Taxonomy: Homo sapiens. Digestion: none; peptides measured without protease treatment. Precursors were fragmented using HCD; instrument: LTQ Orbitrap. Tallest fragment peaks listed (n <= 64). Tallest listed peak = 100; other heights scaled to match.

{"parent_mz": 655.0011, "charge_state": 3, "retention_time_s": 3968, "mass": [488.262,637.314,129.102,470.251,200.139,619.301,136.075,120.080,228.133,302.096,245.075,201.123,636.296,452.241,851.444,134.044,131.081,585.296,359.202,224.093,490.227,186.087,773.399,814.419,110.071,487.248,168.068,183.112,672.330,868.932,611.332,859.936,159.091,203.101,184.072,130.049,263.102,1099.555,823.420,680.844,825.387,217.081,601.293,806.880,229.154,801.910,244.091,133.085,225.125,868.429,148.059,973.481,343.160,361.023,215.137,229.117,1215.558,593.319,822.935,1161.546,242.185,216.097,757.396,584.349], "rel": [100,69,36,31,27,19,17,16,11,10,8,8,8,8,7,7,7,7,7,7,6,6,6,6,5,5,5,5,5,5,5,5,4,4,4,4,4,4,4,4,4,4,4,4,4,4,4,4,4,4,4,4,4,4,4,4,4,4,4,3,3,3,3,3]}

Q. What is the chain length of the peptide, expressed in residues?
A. 18 residues in total.

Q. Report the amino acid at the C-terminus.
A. Aspartate (D)

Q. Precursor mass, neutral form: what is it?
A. Result 1961.981 Da; calc: (m/z − 1.00728) × 3.

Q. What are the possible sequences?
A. NLDFLKAVDTNRASVGQD (99%)

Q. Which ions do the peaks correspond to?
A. 120.080 imm. F, 134.044 y(1), 200.139 a(2), 228.133 b(2), 244.091 y(2)-18, 245.075 y(2)-17, 302.096 y(3)-17, 343.160 b(3), 490.227 b(4), 585.296 b(5)-18, 672.330 y(13)-17(2+), 680.844 y(13)(2+), 773.399 b(14)(2+), 801.910 y(15)-18(2+), 814.419 b(15)-17(2+), 822.935 b(15)(2+), 851.444 b(16)(2+), 868.429 y(16)(2+), 868.932 y(16)(2+) 13C, 1161.546 y(11), 1215.558 y(12)-17

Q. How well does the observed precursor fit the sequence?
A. The deviation from the calculated m/z of 655.0008 is +0.4 ppm.

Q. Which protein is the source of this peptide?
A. Plexin domain-containing protein 2 (PLXDC2, Q6UX71), residues 68 to 85.

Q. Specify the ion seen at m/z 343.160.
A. The signal at m/z 343.160 is annotated b(3): the first 3 residues (NLD), charge 1+.